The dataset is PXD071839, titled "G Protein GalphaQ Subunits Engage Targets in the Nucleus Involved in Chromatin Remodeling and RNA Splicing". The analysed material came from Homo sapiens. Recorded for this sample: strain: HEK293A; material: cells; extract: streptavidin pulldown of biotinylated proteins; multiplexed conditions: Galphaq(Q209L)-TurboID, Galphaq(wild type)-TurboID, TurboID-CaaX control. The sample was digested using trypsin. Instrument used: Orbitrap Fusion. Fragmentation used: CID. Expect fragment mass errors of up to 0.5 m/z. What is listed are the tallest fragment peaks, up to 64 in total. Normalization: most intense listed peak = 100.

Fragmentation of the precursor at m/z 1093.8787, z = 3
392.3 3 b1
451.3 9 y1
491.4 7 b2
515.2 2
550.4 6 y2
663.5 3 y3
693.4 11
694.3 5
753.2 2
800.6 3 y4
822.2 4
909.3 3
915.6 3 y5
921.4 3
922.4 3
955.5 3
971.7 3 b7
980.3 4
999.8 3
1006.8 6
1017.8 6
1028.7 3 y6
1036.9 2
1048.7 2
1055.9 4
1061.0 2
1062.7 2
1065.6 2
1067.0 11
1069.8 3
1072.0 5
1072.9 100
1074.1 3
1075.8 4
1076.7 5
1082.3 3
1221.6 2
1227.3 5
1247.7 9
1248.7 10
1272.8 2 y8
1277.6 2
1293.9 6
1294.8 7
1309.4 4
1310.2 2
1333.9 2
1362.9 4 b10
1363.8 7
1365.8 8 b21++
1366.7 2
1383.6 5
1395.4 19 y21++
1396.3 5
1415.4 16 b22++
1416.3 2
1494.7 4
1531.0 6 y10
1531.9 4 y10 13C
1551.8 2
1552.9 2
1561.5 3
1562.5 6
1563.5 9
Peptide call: [+304.2071]-SVPGLNVDM[+15.9949]EEEEEEEDIDHLVK[+304.2071] (98%)
Modifications: a TMTpro tag on the N-terminus, oxidation on M9 and a TMTpro tag on K23 | Elemental formula: C127[13C]14H225N29[15N]4O53S | Theoretical neutral mass: 3278.5997 Da | Bond coverage: 12 of 22 | Protein: Synaptotagmin-like protein 4 (SYTL4, Q96C24) | Residues: 296-318